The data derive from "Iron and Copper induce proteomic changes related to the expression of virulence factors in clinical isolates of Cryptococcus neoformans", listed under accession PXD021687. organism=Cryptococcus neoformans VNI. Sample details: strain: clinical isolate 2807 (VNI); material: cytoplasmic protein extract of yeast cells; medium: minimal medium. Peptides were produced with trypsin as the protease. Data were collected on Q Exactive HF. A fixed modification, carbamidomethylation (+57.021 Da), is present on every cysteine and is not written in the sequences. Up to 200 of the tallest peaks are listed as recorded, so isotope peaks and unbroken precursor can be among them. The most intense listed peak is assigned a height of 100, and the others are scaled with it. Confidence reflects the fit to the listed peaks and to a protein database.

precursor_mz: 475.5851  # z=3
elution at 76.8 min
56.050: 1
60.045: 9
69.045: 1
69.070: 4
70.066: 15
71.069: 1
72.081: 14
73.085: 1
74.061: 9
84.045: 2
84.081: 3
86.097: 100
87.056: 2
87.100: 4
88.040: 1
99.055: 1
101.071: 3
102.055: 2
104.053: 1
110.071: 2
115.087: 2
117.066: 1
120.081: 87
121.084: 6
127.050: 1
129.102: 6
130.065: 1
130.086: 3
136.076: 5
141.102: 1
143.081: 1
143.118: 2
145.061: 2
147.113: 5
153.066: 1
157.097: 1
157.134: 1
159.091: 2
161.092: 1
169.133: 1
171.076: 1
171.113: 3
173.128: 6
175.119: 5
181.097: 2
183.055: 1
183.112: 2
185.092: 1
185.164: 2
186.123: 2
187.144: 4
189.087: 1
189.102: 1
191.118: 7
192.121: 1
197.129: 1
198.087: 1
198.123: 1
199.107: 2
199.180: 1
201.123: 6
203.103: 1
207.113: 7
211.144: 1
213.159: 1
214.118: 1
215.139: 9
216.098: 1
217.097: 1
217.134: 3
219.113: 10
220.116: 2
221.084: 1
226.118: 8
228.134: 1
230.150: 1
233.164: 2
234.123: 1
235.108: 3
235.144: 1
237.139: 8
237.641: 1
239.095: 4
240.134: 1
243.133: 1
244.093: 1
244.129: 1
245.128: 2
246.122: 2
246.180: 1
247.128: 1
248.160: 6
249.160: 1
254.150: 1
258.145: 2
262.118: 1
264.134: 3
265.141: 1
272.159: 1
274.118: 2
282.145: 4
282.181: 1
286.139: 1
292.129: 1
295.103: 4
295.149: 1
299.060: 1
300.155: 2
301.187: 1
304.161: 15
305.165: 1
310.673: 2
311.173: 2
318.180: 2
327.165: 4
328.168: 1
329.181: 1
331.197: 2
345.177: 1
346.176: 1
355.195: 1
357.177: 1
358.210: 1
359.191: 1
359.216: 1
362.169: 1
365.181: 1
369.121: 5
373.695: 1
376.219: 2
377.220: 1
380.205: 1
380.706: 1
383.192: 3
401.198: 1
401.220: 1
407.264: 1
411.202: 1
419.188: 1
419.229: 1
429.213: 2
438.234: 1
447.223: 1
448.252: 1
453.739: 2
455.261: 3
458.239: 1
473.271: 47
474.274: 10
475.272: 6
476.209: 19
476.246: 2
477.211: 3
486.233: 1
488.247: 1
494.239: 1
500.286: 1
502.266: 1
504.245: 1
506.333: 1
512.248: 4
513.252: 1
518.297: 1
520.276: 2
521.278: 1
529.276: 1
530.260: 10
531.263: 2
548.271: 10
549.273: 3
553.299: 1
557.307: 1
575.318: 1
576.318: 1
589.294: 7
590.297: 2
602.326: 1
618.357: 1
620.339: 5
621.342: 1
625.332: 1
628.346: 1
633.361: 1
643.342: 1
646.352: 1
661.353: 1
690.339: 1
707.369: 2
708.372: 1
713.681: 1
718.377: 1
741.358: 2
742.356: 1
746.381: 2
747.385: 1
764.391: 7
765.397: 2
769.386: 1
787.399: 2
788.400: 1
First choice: FPTTTIGSFPQTK
Posterior probability: 0.99
PTMs: none
Molecular formula: C66H101N15O20
Theoretical neutral mass: 1423.7347 Da
Mass error: -0.9 ppm
Matched intensity: 67%
Backbone bonds with an ion: 11 of 12
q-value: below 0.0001
Source protein: 5-methyltetrahydropteroyltriglutamate--homocysteine S-methyltransferase (CNAG_01890, J9VXF1)
Location: 434-446
Observed mass: 1423.733 Da
Assigned peaks: y1+ +K at 147.113, y1++ at 74.061, y2+ +T at 248.160, y3+ +Q at 376.219, y4+ +P at 473.271, y4++ at 237.139, y5+ +F at 620.339, y5++ at 310.673, y6+ +S at 707.369, y7+ +G at 764.391, b2+ +FP at 245.128, b3+ +T at 346.176, b4+ +T at 447.223, b5+ +T at 548.271, b6+ +I at 661.353, b7+ +G at 718.377, y1-H2O+ at 129.102, y1-NH3+ at 130.086, y2-H2O+ at 230.150, y3-H2O+ at 358.210, y3-NH3+ at 359.191, y4-H2O+ at 455.261, y4-H2O++ at 228.134, y5-H2O+ at 602.326, y6-NH3+ at 690.339, y7-H2O+ at 746.381, y7-H2O++ at 373.695, b4-H2O+ at 429.213, b5-H2O+ at 530.260, b6-H2O+ at 643.342, b8-H2O+ at 787.399, a2+ at 217.134, a3+ at 318.180, a5+ at 520.276, a6+ at 633.361, int GS-CO at 117.066, int GS-H2O at 127.050, int IG-CO at 143.118, int GS at 145.061, int IG at 171.113, int PT-H2O at 181.097, int TT-H2O at 185.092, int TI-CO at 187.144, int TI-H2O at 197.129, int PQ-CO at 198.123, int PT at 199.107, int TT at 203.103, int SF-CO at 207.113, int TI at 215.139, int SF-H2O at 217.097, int PQ at 226.118, int SF at 235.108, int IGS-H2O at 240.134, int TIG-H2O at 254.150, int IGS at 258.145, int TIG at 272.159, int GSF-H2O at 274.118, int PTT-H2O at 282.145, int GSF at 292.129, int PTT at 300.155, int PQT at 327.165, S immonium at 60.045, P immonium at 70.066, Q-NH3 immonium at 84.045, K-NH3 immonium at 84.081, L/I immonium at 86.097, Q immonium at 101.071, F immonium at 120.081, P immonium 13C at 71.069, L/I immonium 13C at 87.100, F immonium 13C at 121.084, y4++ 13C at 237.641, y5++ 13C at 311.173, int PQT 13C at 328.168, y3+ 13C at 377.220, y4+ 13C at 474.274, a5+ 13C at 521.278, b5-H2O+ 13C at 531.263, b5+ 13C at 549.273, y5+ 13C at 621.342, y6+ 13C at 708.372, y7-H2O+ 13C at 747.385, y7+ 13C at 765.397, b8-H2O+ 13C at 788.400
Probably mixed in: FAVTVGASTLGDER [z=3] - y1+ at 175.119, b2+ at 219.113, y2+ at 304.161, y3+ at 419.188, b4+ at 419.229, y4+ at 476.209, b5+ at 518.297, b6+ at 575.318, y5+ at 589.294, b7+ at 646.352